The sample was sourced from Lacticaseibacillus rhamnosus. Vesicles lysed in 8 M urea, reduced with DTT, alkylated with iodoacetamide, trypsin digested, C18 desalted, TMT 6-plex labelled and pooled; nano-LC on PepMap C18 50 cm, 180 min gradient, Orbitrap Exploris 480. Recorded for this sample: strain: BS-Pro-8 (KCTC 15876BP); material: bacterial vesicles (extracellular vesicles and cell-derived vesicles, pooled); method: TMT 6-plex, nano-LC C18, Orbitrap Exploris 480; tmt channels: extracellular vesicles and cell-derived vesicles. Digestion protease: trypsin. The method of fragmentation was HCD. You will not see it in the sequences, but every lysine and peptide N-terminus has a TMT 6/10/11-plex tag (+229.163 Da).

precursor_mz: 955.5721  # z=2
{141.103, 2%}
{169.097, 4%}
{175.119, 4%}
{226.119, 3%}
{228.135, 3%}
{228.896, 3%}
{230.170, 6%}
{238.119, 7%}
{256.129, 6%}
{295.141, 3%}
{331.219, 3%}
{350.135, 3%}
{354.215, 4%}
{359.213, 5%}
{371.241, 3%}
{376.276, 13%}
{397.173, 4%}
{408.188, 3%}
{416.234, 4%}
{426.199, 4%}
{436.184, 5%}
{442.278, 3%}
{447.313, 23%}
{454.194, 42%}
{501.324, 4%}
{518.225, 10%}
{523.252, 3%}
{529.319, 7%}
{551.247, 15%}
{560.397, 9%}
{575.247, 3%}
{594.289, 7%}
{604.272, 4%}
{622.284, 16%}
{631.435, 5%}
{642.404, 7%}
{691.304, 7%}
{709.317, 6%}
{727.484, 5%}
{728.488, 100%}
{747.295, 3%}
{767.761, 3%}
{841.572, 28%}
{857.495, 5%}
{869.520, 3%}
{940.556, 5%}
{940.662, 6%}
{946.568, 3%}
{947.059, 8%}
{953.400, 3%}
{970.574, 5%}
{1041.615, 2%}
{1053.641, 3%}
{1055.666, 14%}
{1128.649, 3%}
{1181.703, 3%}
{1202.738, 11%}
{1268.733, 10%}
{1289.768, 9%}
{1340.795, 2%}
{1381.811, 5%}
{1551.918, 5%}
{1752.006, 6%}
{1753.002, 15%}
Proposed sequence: EGLLSQLASVLQAPVR
Estimated confidence: almost certain
Modified residues: only the fixed ones; Formula: C82[13C]4H149N22[15N]O25; Calculated mass: 1909.1200 Da; Mass error: +5.1 ppm; Share of listed intensity explained: 22%; Protein: Large ribosomal subunit protein uL10 (rplJ, A0A0E3CQD1); Position in protein: 134-149; Protein's organism: Lacticaseibacillus rhamnosus; Measured neutral mass: 1909.130 Da
Annotated peaks:
y1	175.119
y3	371.241
y4	442.278
y8	869.520
y9	940.556
y10	1053.641
y11	1181.703
y12	1268.733
y13	1381.811
y15	1551.918
b1	359.213
b2	416.234
b3	529.319
b4	642.404
b6	857.495
b7	970.574
b8	1041.615
b9	1128.649
b11	1340.795
y3-NH3	354.215
a1	331.219
a3	501.324
p-H2O(2+)	946.568
p-NH3(2+)	947.059
cleaved tag	230.170